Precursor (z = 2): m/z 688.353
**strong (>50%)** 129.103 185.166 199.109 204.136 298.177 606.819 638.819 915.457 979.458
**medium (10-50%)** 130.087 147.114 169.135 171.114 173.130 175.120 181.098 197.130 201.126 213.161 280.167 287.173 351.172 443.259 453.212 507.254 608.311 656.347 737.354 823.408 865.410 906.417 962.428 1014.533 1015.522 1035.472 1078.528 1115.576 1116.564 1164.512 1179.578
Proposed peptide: VPTVNQETGVM[+15.9949]GK
How sure: 99%
Chemical formula: C57H98N16O21S
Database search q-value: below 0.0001
Neutral mass: 1374.691 Da
Residues the ladder does not order: T8-V10
Peak assignments: y1-18 at 129.103, y1-17 at 130.087, y1 at 147.114, a2 at 169.135, int(PT-28) at 171.114, int(TV-28) at 173.130, int(PT-18) at 181.098, b2 at 197.130, int(PT) at 199.109, int(TV) at 201.126, y2 at 204.136, b3-18 at 280.167, y3-64 at 287.173, b3 at 298.177, y3 at 351.172, y12-64^2 at 606.819, y6 at 608.311, y12^2 at 638.819, y7 at 737.354, y8 at 865.410, y9-64 at 915.457, y9-17 at 962.428, y9 at 979.458, y10-64 at 1014.533, y10 at 1078.528, y11-64 at 1115.576, y11 at 1179.578

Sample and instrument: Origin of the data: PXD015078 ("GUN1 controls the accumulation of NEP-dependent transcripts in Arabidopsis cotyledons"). The sample was sourced from Arabidopsis thaliana. Enzyme used for proteolysis: trypsin. Analysis was carried out on Q Exactive.